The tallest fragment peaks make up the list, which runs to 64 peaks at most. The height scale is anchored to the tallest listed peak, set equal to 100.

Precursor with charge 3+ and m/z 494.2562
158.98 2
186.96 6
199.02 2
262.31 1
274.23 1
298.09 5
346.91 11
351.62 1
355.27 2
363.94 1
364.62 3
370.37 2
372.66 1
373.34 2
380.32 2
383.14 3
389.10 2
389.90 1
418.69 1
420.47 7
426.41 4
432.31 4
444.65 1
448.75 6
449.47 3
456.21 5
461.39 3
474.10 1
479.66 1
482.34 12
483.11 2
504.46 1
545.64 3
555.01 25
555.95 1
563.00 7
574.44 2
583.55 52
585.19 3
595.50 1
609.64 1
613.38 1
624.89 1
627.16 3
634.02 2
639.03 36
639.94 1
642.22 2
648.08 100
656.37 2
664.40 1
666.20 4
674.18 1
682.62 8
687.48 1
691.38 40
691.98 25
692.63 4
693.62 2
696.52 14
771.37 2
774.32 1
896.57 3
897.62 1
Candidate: VSEGPDGFPLVHAR (0.99)
Mods: none
Intensity explained: 71%
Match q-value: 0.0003
Fragment matches: b2+ = 186.96; y6++ = 346.91; y3+ = 383.14; y7++ = 420.47; y12+++ = 432.31; y8++ = 448.75; y4+ = 482.34; y10++ = 555.01; y11++ = 583.55; b6+ = 585.19; y12-H2O++ = 639.03; b7+ = 642.22; y12++ = 648.08; y13-H2O++ or y13-NH3++ = 682.62; y13++ = 691.38; y8+ = 896.57; y8+ iso1 = 897.62

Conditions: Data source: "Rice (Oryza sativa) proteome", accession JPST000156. Species: Oryza sativa. The protease here was trypsin. Tandem mass spectra were obtained on LTQ Orbitrap. MS2 resolution: low (0.5 m/z tolerance).